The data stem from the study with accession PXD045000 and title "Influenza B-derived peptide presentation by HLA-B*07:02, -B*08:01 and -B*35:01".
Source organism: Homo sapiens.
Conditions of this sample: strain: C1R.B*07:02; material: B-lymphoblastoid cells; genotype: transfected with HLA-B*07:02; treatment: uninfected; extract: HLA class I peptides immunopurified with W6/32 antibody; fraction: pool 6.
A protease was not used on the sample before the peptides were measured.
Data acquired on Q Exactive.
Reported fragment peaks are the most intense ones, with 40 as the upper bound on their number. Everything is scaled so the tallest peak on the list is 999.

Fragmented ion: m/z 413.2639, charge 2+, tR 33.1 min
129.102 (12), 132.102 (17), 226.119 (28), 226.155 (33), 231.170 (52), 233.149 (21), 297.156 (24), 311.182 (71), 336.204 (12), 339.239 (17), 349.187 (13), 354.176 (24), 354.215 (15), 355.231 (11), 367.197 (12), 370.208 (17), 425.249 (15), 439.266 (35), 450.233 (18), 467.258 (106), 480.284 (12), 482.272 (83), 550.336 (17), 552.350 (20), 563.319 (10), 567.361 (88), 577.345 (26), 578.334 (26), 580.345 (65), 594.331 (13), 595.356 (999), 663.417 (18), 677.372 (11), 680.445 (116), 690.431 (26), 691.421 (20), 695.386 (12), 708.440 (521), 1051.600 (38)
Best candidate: KPQAGLIV
Match confidence: strong
Other possibilities: QPKQIIV (very weak)
PTMs: none; Precursor mass error: +1.5 ppm; Backbone bonds with an ion: 6 of 7
What each peak is for the leading candidate: b6 (595.36), b7 (708.44), a7 (680.45), internal-PQAGL (467.26), a6 (567.36), b5 (482.27), internal-PQAGLI (580.35), y2 (231.17), b2 (226.16), internal-PQ (226.12), b6-NH3 (578.33), b6-H2O (577.35), b7-H2O (690.43), internal-PQAG (354.18), internal-PQA (297.16), internal-QAGL (370.21), b4 (425.25), b3 (354.22), b3-H2O (336.20)